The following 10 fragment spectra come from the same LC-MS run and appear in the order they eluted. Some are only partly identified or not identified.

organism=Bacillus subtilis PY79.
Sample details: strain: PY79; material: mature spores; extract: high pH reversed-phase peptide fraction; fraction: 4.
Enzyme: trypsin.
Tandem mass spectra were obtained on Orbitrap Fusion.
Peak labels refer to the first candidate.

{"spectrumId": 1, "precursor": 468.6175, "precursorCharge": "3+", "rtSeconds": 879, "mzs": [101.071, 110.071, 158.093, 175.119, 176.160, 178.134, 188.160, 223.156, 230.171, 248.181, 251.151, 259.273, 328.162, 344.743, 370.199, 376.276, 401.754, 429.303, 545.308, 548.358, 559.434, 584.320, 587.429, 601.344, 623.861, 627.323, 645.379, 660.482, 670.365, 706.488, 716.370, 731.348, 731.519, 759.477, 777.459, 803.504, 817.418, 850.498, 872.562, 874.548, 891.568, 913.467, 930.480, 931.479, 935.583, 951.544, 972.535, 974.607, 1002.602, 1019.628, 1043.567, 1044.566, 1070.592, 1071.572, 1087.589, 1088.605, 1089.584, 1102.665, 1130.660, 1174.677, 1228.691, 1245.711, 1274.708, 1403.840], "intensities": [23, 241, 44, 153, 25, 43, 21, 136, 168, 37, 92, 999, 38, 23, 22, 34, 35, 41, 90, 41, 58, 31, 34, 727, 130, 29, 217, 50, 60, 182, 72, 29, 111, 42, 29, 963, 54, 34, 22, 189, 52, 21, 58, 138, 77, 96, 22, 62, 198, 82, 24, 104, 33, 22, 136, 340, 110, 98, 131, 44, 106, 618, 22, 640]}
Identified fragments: no assignments
Peptide matches: unidentified
Neutral mass: 1402.831 Da

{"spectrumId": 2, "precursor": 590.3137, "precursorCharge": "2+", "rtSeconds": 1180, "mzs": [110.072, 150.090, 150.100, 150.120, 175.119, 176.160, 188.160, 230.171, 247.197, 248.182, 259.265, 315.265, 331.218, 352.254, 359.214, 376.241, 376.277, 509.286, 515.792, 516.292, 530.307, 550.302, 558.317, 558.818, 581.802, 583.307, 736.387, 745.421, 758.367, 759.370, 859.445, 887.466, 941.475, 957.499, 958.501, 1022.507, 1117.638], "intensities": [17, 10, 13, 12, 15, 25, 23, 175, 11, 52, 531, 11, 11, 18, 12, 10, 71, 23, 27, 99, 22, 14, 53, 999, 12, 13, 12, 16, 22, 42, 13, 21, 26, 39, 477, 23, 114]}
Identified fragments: no assignments
Peptide matches: none found
Neutral mass: 1178.613 Da

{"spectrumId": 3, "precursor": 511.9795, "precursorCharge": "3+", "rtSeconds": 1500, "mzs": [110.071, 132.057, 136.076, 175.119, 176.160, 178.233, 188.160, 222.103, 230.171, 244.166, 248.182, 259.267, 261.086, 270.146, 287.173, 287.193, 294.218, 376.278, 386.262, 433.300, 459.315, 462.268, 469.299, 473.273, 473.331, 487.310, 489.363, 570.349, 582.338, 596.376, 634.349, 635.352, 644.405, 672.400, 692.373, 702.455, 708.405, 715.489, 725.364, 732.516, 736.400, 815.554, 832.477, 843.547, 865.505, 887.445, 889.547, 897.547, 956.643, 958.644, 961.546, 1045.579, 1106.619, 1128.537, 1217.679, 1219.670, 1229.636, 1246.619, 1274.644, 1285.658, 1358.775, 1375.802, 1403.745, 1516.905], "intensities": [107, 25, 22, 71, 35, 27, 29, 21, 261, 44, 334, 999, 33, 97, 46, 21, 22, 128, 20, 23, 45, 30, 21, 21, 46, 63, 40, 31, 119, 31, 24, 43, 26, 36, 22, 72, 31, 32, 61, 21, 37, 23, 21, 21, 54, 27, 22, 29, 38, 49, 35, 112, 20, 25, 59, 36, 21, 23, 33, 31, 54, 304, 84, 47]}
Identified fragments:
  376.278 y1
  489.363 y2
  832.477 y5
  294.218 b1 2+
  702.455 b2
  1045.579 b5
  230.171 whole tag
Peptide matches: {"[TMT6plex]-K[TMT6plex]DNNDIK[TMT6plex]": "55%"}
Neutral mass: 1532.917 Da

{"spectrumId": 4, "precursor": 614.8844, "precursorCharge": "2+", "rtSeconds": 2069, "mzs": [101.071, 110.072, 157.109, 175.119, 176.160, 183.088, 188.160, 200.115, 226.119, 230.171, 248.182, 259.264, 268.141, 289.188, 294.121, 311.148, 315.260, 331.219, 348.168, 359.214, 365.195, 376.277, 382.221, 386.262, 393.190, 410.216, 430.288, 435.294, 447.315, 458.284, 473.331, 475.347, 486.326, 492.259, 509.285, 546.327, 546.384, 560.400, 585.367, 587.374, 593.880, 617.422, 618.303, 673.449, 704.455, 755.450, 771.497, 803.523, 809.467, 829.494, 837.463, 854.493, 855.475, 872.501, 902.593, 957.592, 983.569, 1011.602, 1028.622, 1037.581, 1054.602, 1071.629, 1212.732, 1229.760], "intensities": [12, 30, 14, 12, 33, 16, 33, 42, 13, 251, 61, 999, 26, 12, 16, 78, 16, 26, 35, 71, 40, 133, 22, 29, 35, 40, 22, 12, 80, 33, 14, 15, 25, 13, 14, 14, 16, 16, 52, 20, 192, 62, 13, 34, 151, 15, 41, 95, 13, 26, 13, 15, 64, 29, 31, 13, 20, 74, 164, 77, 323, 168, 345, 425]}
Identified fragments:
  376.277 y1
  475.347 y2
  546.384 y3
  771.497 y5
  359.214 b1
  458.284 b2
  331.219 a1
  430.288 a2
  101.071 immonium Q
  230.171 whole tag
Peptide matches: {"[TMT6plex]-EVPQAVK[TMT6plex]": "75%"}
Neutral mass: 1227.754 Da

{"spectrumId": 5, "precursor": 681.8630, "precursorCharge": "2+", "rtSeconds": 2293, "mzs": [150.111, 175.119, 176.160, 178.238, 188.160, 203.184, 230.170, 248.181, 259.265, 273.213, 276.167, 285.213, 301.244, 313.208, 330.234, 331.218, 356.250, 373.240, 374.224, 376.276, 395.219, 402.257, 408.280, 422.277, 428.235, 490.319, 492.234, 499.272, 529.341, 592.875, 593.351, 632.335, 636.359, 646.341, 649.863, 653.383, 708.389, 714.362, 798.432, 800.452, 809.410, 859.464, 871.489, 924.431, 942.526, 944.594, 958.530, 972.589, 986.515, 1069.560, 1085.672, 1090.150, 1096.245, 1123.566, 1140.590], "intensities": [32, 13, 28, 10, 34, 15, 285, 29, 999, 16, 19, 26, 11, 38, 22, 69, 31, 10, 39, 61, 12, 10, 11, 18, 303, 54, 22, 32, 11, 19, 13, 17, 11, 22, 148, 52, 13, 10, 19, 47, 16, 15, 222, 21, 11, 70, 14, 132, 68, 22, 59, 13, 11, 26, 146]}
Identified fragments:
  175.119 y1
  871.489 y5
  986.515 y6
  492.234 b2
  428.235 b2-CH4SO
  649.863 precursor-CH4SO 2+
  230.170 whole tag
Peptide matches: {"[TMT6plex]-M[Oxidation]DSK[TMT6plex]DHR": "25%"}
Neutral mass: 1361.711 Da

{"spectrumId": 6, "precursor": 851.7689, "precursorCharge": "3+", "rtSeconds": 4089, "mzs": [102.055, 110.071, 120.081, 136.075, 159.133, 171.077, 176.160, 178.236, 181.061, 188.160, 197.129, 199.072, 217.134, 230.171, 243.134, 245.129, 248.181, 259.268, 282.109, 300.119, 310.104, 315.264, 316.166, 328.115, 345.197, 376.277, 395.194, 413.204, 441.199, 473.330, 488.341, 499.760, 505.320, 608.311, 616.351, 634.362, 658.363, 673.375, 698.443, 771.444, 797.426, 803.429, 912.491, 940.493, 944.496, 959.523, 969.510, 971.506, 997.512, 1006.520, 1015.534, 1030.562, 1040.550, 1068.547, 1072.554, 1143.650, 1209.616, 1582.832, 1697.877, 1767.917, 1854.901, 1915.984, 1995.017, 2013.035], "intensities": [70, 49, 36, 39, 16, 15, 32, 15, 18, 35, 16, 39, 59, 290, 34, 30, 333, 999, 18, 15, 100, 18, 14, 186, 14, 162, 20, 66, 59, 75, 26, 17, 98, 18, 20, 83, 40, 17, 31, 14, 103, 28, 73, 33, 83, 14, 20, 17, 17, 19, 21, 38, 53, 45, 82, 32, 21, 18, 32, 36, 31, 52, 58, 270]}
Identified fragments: no assignments
Peptide matches: unassigned
Neutral mass: 2552.285 Da

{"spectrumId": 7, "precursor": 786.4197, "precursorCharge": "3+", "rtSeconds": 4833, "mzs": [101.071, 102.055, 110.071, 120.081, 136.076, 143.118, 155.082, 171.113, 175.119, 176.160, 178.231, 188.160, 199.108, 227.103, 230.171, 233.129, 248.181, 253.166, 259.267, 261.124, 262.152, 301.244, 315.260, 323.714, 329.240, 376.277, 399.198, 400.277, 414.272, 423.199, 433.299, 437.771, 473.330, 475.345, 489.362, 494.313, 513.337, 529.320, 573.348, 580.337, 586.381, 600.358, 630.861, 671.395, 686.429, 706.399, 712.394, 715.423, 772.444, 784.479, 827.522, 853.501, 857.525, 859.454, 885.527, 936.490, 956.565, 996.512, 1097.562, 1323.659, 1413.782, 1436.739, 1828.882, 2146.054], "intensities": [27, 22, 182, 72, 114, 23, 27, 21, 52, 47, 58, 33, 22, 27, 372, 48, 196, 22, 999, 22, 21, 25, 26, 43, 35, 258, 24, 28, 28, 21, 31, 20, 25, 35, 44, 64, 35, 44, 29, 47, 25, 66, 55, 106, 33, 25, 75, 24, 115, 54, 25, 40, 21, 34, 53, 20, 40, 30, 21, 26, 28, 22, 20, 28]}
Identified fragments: no assignments
Peptide matches: none found
Neutral mass: 2356.237 Da

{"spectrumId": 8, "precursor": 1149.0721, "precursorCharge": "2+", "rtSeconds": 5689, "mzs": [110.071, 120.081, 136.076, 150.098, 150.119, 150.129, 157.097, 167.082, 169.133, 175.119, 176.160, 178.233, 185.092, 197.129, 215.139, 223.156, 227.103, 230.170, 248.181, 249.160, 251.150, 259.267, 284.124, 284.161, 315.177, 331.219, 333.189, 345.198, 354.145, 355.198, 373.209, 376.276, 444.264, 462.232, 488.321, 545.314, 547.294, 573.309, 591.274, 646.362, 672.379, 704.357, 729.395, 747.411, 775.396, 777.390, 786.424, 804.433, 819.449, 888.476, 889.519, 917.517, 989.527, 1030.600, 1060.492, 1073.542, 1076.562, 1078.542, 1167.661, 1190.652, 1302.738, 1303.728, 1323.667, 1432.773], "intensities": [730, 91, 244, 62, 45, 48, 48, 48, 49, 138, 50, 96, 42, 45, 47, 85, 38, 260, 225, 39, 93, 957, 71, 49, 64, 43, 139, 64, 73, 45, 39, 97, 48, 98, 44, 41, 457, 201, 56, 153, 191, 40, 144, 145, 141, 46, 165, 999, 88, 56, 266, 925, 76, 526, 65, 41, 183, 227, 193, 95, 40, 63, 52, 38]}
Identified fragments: no assignments
Peptide matches: unidentified
Neutral mass: 2296.130 Da

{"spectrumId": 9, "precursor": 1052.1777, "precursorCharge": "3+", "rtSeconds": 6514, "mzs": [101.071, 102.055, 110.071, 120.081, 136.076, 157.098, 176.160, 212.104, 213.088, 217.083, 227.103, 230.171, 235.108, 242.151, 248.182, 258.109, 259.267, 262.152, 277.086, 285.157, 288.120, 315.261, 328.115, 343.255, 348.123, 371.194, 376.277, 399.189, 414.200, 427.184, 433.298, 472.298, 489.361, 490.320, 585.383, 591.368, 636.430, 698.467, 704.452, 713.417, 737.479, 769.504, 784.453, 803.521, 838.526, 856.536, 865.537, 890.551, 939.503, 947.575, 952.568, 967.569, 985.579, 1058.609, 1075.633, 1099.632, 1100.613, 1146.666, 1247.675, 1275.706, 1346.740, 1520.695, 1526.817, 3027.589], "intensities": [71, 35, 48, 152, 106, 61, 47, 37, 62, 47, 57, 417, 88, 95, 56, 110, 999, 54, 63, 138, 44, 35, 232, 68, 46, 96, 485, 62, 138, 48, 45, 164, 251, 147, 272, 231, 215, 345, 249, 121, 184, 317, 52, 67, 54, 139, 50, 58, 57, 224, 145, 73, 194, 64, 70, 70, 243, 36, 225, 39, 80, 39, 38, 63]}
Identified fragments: no assignments
Peptide matches: no confident match
Neutral mass: 3153.511 Da

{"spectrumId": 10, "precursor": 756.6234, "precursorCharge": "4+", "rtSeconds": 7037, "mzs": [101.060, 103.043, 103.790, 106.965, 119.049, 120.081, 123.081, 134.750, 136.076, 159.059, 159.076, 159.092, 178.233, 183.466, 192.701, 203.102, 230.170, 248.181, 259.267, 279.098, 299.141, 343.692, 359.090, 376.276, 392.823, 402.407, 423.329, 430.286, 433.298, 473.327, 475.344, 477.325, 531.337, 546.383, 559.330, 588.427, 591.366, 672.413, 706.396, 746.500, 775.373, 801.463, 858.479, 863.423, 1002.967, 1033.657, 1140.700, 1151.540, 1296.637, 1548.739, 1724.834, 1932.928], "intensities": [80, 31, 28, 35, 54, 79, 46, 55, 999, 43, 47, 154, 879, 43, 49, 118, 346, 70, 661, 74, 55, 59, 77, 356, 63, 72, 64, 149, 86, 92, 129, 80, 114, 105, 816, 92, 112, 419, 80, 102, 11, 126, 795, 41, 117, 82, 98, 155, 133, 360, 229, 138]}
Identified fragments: no assignments
Peptide matches: not identified
Neutral mass: 3022.464 Da